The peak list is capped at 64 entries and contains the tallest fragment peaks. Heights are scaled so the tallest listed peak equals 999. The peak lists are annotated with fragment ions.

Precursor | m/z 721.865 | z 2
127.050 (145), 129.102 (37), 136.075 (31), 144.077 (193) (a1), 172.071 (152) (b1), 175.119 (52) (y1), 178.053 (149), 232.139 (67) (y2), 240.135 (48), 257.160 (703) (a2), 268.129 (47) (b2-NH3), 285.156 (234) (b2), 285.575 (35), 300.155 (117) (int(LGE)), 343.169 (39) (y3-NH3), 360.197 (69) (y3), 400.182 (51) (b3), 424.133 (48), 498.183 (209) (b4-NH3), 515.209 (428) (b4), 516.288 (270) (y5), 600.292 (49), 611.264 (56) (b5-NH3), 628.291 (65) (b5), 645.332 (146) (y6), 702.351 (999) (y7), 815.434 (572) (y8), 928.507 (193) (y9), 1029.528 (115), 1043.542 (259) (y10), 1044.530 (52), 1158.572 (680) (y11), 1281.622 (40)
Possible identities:
1. [Carbamidomethyl]-NLDDLLGEGVQGR: 60%
2. something else: 40%

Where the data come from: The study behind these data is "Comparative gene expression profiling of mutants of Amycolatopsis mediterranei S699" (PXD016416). Sample from Amycolatopsis mediterranei S699. Experimental condition: material: cells. Enzymatic digestion was performed using trypsin. Instrument = Q Exactive.